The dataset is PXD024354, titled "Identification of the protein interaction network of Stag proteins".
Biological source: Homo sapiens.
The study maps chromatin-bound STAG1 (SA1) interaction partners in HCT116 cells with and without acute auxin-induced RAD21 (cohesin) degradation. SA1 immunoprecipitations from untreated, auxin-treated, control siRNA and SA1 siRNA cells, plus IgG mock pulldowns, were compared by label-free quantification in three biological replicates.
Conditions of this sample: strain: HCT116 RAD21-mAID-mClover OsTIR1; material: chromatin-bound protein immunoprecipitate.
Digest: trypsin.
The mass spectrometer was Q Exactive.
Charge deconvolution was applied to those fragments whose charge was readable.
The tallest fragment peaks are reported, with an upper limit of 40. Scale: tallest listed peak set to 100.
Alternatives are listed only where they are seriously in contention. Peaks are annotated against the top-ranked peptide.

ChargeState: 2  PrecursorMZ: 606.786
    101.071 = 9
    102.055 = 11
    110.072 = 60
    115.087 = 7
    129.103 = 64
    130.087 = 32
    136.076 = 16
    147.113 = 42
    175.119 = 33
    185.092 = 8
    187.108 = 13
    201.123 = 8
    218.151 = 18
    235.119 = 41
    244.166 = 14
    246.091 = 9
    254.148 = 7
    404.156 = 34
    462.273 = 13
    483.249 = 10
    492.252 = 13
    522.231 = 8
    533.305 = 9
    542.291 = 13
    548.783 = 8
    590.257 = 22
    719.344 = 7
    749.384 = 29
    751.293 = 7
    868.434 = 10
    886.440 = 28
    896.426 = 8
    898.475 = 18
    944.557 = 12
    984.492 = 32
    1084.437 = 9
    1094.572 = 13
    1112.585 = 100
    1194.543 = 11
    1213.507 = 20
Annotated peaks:
y1 +K: 147.113
y2 +A: 218.151
y4 +PF: 462.273
y5 +A: 533.305
y7 +SE: 749.384
y8 +H: 886.440
y9 2+ +P: 492.252
b8: 751.293
y1-H2O: 129.103
y1-NH3: 130.087
y2-NH3: 201.123
y8-H2O: 868.434
y9-H2O 2+: 483.249
internal PHSEA: 522.231
imm E: 102.055
imm H: 110.072
First choice: GGDPHSEAPFAK (firm, 99%)
Mods: none | Formula: C53H77N15O18 | Theoretical neutral mass: 1211.5571 Da | Protein: Nesprin-2 (SYNE2, Q8WXH0) | Position in protein: 1061-1072 | Observed mass: 1211.557 Da | Order not shown by the fragments: G1-D3, S6-E7, P9-F10